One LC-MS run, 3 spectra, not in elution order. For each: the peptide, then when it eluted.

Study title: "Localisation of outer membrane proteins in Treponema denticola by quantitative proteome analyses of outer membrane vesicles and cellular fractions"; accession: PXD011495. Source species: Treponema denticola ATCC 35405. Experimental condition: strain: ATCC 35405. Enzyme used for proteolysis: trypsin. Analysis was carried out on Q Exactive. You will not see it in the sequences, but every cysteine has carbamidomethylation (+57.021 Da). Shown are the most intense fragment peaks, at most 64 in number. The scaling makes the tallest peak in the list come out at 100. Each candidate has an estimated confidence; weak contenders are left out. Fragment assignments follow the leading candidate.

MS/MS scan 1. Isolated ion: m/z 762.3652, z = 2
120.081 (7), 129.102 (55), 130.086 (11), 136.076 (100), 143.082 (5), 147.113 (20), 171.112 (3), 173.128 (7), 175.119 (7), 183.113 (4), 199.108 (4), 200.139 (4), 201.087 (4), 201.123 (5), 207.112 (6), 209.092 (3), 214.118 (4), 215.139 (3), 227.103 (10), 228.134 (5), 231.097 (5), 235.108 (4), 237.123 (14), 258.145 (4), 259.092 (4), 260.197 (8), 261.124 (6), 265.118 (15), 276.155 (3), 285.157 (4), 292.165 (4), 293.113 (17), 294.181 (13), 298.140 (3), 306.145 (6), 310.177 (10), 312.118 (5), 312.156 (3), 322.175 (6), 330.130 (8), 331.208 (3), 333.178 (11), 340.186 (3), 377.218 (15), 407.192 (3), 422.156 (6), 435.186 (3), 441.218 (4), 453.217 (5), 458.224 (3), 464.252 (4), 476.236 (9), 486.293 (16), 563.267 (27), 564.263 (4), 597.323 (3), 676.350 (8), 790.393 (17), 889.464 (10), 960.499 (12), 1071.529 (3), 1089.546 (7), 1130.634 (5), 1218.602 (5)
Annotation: 147.11 = y1 +K; 276.16 = y2 +E; 333.18 = y3 +G; 476.24 = y4 +E[Methyl]; 563.27 = y5 +S; 676.35 = y6 +I; 790.39 = y7 +N; 889.46 = y8 +V; 960.50 = y9 +A; 1089.55 = y10 +E; 143.08 = b2 +AA; 306.15 = b3 +Y; 435.19 = b4 +E; 129.10 = y1-H2O; 130.09 = y1-NH3; 258.15 = y2-H2O; 458.22 = y4-H2O; 1071.53 = y10-H2O; 407.19 = a4; 171.11 = internal-AV; 173.13 = internal-IS-CO; 183.11 = internal-IS-H2O; 200.14 = internal-NI-CO; 201.09 = internal-EA; 201.12 = internal-IS; 207.11 = internal-AY-CO; 214.12 = internal-VN; 228.13 = internal-NI; 231.10 = internal-SE[Methyl]; 235.11 = internal-AY; 259.09 = internal-EE; 265.12 = internal-YE-CO; 285.16 = internal-AVN; 293.11 = internal-YE; 312.12 = internal-EEA-H2O; 330.13 = internal-EEA; 422.16 = internal-YEE; 136.08 = Y immonium
Sequence: AAYEEAVNISE[Methyl]GEK - highly likely
Elution time: 53.1 minutes

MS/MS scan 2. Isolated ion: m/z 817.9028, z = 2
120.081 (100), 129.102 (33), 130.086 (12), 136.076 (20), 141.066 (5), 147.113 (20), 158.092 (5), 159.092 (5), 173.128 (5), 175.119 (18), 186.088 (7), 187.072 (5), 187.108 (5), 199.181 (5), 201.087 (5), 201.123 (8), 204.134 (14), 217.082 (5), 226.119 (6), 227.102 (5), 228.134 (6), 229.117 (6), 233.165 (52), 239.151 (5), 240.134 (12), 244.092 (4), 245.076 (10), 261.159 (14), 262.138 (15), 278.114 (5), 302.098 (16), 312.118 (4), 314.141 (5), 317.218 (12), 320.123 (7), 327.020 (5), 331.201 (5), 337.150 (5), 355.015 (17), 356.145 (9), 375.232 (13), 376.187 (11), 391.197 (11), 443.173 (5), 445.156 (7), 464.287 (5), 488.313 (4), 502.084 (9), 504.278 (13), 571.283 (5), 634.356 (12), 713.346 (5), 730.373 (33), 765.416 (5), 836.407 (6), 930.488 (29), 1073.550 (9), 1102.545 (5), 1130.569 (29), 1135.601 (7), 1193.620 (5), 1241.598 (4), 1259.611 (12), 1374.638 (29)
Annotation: 175.12 = y1 +R; 375.23 = y3 +IS; 504.28 = y4 +E; 730.37 = y6 +PE; 930.49 = y8 +LS; 1073.55 = y9 +E[Methyl]; 1130.57 = y10 +G; 1259.61 = y11 +E; 1374.64 = y12 +D; 261.16 = b2 +FI; 376.19 = b3 +D; 158.09 = y1-NH3; 713.35 = y6-NH3; 1241.60 = y11-H2O; 233.17 = a2; 173.13 = internal-LS-CO; 187.07 = internal-EG; 201.09 = internal-GE[Methyl]; 201.12 = internal-LS; 217.08 = internal-DE-CO; 227.10 = internal-PE; 229.12 = internal-ID; 245.08 = internal-DE; 302.10 = internal-DEG; 356.15 = internal-PEE; 445.16 = internal-DEGE[Methyl]; 120.08 = F immonium
Sequence: FIDEGE[Methyl]LSPEEISR - highly likely
Elution time: 68.6 minutes

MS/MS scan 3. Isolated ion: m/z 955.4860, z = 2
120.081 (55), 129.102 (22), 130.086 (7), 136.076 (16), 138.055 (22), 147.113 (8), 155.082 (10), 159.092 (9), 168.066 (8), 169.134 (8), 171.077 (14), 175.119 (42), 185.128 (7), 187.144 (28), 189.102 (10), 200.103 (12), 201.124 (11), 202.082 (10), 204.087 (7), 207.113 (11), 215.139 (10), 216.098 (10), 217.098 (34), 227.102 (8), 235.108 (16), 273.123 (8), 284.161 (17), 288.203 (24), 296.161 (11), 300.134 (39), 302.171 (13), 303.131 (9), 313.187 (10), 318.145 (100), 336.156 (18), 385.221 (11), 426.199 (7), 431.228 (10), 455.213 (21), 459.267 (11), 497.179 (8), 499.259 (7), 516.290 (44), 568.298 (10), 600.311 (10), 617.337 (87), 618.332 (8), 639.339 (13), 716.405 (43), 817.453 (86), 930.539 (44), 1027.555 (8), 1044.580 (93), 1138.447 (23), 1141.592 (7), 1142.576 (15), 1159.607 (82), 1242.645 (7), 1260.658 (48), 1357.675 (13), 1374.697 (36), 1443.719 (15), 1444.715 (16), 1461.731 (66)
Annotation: 175.12 = y1 +R; 288.20 = y2 +L; 459.27 = y4 +GN; 516.29 = y5 +G; 617.34 = y6 +T; 716.41 = y7 +V; 817.45 = y8 +T; 930.54 = y9 +I; 1044.58 = y10 +N; 1159.61 = y11 +N[Deamidated]; 1260.66 = y12 +T; 1374.70 = y13 +N; 1461.73 = y14 +S; 235.11 = b2 +FS; 336.16 = b3 +T; 385.22 = y3-NH3; 499.26 = y5-NH3; 600.31 = y6-NH3; 1027.56 = y10-NH3; 1141.59 = y11-H2O; 1142.58 = y11-NH3; 1242.65 = y12-H2O; 1357.68 = y13-NH3; 1443.72 = y14-H2O; 1444.72 = y14-NH3; 217.10 = b2-H2O; 318.15 = b3-H2O; 431.23 = b4-H2O; 207.11 = a2; 187.14 = internal-TL-CO; 201.12 = internal-LS; 202.08 = internal-SN; 215.14 = internal-TL; 216.10 = internal-NT; 284.16 = internal-STL-H2O; 302.17 = internal-STL; 303.13 = internal-SNT; 120.08 = F immonium
Sequence: FSTLSNTN[Deamidated]NITVTGGNLR - almost certain
Elution time: 62.0 minutes